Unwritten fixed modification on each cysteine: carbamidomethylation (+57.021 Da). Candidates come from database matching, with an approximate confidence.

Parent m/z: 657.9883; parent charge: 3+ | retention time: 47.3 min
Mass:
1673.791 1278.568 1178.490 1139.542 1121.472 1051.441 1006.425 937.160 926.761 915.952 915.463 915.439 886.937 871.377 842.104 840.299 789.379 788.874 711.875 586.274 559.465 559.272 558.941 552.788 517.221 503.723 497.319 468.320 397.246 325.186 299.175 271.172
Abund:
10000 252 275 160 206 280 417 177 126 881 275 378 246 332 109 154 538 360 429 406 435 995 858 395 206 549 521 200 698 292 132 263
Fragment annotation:
  1006.425 y9+
  503.723 y9++
  1121.472 y10+
  1178.490 y11+
  788.874 y15++
  1673.791 y16+
  886.937 y17++
  915.439 y18++
  299.175 b4+
  325.186 int. AGVP
  397.246 int. VPSI
  789.379 y15++ isotope
What it could be:
- AAGVPSIVVGDHNYGEGSSR 90%
Modified residues: none
Calculated mass: 1970.9446 Da
Mass error: -0.8 ppm
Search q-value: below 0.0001
Precursor neutral mass: 1970.943 Da
Stretches of unproven order: S6-V9, H12-R20

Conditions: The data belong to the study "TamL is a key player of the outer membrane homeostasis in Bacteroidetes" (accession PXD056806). The specimen is from Flavobacterium johnsoniae. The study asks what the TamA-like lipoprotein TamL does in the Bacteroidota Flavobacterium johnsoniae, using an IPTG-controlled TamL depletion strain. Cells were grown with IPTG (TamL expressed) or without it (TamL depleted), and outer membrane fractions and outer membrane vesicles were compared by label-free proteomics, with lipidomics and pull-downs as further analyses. Experimental condition: medium: CYE medium. The sample was digested using trypsin. Data were collected on timsTOF Pro.